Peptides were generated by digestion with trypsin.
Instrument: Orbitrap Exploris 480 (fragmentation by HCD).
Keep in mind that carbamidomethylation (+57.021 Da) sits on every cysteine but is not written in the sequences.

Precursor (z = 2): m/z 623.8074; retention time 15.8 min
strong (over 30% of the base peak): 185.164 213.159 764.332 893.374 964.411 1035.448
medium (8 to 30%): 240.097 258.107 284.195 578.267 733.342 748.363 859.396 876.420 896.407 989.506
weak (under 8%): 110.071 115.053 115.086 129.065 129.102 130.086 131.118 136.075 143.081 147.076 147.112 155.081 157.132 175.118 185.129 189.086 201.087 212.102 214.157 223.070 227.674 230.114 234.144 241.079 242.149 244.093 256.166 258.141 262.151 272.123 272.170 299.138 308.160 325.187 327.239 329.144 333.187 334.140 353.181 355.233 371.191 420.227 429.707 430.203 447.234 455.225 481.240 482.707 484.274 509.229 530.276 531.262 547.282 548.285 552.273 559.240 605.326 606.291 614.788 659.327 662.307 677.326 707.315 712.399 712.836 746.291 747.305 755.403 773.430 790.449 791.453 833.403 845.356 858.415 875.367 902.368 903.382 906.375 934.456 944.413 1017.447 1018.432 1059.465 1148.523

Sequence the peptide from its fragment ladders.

Precursor m/z 623.8074 at 2+ works out to 1245.600 Da neutral mass.

The y series goes from the C-terminus, and its starting value is water plus a proton (19.018):
y1 147.112: +128.094 = K
y3 420.227: +273.115 = maybe C(+57.02) + L/I, or S + W; order not shown
y4 548.285: +128.058 = Q
y5 677.326: +129.041 = E
y6 748.363: +71.037 = A
y7 876.420: +128.057 = Q
y8 989.506: +113.086 = L/I
Step from the last y ion to MH+: 257.10 = maybe A + W, or C(+57.02) + P, or E + Q; order not shown

b series, N-terminal end first, starting from the mass of a proton (1.007):
b2 258.107: +257.100 = maybe A + W, or C(+57.02) + P, or E + Q; order not shown
b3 371.191: +113.084 = L/I

These steps get as far as <257.100>LQAEQ<273.115>K, leaving the gaps open. L is written for L/I.

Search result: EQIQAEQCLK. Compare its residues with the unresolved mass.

EQ weighs 257.101, for the gap of 257.100.
C[Carbamidomethyl]L weighs 273.115, for the gap of 273.115.
Calculated mass 1245.602 Da; observed 1245.600 Da.

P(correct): 0.99
What each peak is: y1-H2O (129.10) | y1-NH3 (130.09) | y1 (147.11) | a2 (230.11) | b2-H2O (240.10) | b2-NH3 (241.08) | b2 (258.11) | QAE internal (329.14) | b3-H2O (353.18) | b3 (371.19) | y3 (420.23) | y7-H2O²⁺ (429.71) | y7-NH3²⁺ (430.20) | b4-H2O (481.24) | y4-H2O (530.28) | y4-NH3 (531.26) | y4 (548.29) | b5-H2O (552.27) | y5 (677.33) | y6 (748.36) | y7-H2O (858.42) | y7-NH3 (859.40) | y7 (876.42) | y8 (989.51)